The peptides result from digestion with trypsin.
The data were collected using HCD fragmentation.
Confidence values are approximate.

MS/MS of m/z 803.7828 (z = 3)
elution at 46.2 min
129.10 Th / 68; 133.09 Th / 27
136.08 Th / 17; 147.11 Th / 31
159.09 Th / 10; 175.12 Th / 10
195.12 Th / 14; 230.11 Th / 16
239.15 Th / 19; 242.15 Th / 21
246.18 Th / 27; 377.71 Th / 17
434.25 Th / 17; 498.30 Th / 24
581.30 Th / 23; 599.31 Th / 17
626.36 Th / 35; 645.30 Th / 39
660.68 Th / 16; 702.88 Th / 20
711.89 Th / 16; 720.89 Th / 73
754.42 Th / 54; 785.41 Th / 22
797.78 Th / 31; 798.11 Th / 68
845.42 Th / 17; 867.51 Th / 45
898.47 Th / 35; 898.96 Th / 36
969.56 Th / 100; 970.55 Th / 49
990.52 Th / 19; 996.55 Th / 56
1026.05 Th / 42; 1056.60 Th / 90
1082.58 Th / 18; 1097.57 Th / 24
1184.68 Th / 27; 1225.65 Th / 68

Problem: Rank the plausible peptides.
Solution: REVLQQLETQKSPEELAALVK
Estimated confidence: 0.99
Competing matches: none found

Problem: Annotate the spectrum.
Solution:
y1	147.11
y2	246.18
y9	969.56
y10	1056.60
y11	1184.68
b4	498.30
b5	626.36
b6	754.42
b6^2	377.71
b7	867.51
b7^2	434.25
b8	996.55
b9	1097.57
b10	1225.65
b12^2	720.89
b15^2	898.47
b17^2	990.52
b18^2	1026.05
b19^2	1082.58
y1-18	129.10
b12-18^2	711.89
precursor-18^3	797.78
precursor-17^3	798.11
int TQ	230.11
int LQ	242.15